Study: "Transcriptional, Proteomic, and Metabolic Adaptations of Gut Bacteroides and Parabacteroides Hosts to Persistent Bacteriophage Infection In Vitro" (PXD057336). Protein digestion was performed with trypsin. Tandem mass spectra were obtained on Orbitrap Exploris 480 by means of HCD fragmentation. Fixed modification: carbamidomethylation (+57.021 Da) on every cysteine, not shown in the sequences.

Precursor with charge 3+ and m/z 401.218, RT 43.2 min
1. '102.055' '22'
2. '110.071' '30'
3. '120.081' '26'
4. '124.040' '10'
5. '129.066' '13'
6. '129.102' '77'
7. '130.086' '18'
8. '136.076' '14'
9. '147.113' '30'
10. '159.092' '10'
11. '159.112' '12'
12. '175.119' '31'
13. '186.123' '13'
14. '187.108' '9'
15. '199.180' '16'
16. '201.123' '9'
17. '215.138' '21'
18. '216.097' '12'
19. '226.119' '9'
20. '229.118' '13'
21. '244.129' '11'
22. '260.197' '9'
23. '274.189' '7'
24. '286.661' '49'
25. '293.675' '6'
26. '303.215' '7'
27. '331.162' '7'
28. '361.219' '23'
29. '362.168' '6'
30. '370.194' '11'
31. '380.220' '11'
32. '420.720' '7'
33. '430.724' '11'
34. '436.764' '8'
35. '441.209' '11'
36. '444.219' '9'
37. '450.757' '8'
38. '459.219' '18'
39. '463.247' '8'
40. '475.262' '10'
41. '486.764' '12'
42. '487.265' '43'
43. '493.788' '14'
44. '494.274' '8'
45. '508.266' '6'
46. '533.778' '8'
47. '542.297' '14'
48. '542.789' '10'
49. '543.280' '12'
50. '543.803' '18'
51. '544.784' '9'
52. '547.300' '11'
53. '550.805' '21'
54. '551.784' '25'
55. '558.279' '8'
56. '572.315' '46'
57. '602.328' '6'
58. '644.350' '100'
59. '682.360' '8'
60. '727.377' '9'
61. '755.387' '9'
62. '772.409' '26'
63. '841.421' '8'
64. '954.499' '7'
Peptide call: VSDKQPWSVR
Confidence: 99%
Also possible: nothing close
Modifications: none | Molecular formula: C53H84N16O16 | Bond coverage: 9 of 9 | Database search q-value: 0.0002
Fragment assignments: y1 +R = 175.119, y2 +V = 274.189, y3 +S = 361.219, y4 +W = 547.300, y5 +P = 644.350, y6 +Q = 772.409, y7^2 +K = 450.757, y8^2 +D = 508.266, y9^2 +S = 551.784, b2 +VS = 187.108, b7 = 841.421, y6-NH3 = 755.387, y9-NH3^2 = 543.280, a2 = 159.112, int SDK = 331.162, int SDKQ = 459.219, Imm-W = 159.092